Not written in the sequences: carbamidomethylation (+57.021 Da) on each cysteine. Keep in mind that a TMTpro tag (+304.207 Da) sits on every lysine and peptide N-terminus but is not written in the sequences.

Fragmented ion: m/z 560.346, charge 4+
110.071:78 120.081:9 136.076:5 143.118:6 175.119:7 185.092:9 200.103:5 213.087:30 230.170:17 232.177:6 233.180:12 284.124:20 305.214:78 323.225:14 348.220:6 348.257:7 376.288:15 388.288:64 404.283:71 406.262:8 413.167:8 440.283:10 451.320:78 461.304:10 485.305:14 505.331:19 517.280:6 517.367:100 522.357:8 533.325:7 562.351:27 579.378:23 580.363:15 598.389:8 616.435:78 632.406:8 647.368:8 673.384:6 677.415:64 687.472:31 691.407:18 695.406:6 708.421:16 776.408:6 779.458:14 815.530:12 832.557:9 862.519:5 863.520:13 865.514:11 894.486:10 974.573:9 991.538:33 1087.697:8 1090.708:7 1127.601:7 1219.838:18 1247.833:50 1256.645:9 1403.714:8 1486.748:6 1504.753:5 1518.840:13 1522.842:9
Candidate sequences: {"VIVAQKPDAEQK": 0.99}
Modified residues: only the fixed ones
Formula: C82[13C]21H175N19[15N]6O28
Matched intensity: 57%
Cleavages seen: 11 of 11
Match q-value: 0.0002
Measured neutral mass: 2237.355 Da
Peak identities:
ion	m/z
internal-PD-CO	185.092
internal-AQ	200.103
internal-PD	213.087
internal-PDA	284.124
intact tag	305.214
a1	376.288
b1	404.283
internal-PDAE	413.167
y1	451.320
b2	517.367
y2-NH3	562.351
y2	579.378
b3	616.435
internal-AQK	632.406
b4	687.472
y3	708.421
y4	779.458
b5	815.530
y5	894.486
y6	991.538
a6	1219.838
b6	1247.833

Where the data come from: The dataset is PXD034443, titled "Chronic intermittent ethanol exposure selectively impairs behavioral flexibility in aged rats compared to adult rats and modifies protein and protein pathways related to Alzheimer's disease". The material is from Rattus norvegicus. Recorded for this sample: material: hippocampus; time: aged (70 weeks old at start); tmt mix: ethanol gavage and water gavage rats; fraction: 12. Digestion protease: trypsin. Acquired on Q Exactive HF.